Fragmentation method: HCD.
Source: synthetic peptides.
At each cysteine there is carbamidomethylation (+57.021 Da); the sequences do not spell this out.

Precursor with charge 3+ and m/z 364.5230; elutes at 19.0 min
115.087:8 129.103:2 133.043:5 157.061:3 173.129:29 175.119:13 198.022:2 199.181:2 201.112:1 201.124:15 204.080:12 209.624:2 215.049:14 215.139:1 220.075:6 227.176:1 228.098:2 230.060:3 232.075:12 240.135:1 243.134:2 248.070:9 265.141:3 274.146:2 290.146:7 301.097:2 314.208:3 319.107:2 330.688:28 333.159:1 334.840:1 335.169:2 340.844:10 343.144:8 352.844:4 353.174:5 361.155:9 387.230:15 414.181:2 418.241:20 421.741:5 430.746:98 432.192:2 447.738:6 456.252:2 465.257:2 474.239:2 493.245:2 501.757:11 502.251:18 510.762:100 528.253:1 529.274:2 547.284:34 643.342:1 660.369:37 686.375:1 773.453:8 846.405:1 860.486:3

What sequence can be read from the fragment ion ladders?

The precursor ion at m/z 364.5230 carries charge 3+, so its neutral mass is 1090.547 Da.

Start at 19.018 (water plus a proton) and follow the y series from the C-terminus:
y1 175.119: +156.101 = R
y2 290.146: +115.027 = D
y3 418.241: +128.095 = K
y4 547.284: +129.043 = E
y5 660.369: +113.085 = L/I
y6 773.453: +113.084 = L/I
y7 860.486: +87.033 = S
Whole peptide (MH+) minus the last y ion: 231.07 = a gap that could be A + C(+57.02)

b series, N-terminal end first, starting from the mass of a proton (1.007):
b2 232.075: +231.068 = a gap that could be A + C(+57.02)
b3 319.107: +87.032 = S
b4 432.192: +113.085 = L/I

Combined: [231.068]SLLEKDR. These steps give only the mass of each gap. Any L could be I.

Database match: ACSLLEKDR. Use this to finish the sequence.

231.068: AC(cam), 231.068 by calculation
Total: 1090.544 Da calculated, 1090.547 Da from the precursor.

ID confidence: secure
Ion assignments: 175.119 [y1] | 290.146 [y2] | 418.241 [y3] | 209.624 [y3^2+] | 547.284 [y4] | 274.146 [y4^2+] | 660.369 [y5] | 330.688 [y5^2+] | 773.453 [y6] | 387.230 [y6^2+] | 860.486 [y7] | 430.746 [y7^2+] | 510.762 [y8^2+] | 340.844 [y8^3+] | 232.075 [b2] | 319.107 [b3] | 432.192 [b4] | 201.112 [y3-NH3^2+] | 529.274 [y4-H2O] | 265.141 [y4-H2O^2+] | 643.342 [y5-NH3] | 421.741 [y7-H2O^2+] | 501.757 [y8-H2O^2+] | 502.251 [y8-NH3^2+] | 301.097 [b3-H2O] | 414.181 [b4-H2O] | 204.080 [a2] | 173.129 [internal SL-CO] | 199.181 [internal LL-CO] | 201.124 [internal SL] | 215.139 [internal LE-CO] | 220.075 [internal CS-CO] | 227.176 [internal LL] | 230.060 [internal CS-H2O] | 243.134 [internal LE] | 248.070 [internal CS] | 314.208 [internal SLL] | 343.144 [internal CSL-H2O] | 361.155 [internal CSL] | 474.239 [internal CSLL] | 133.043 [immonium C(cam)]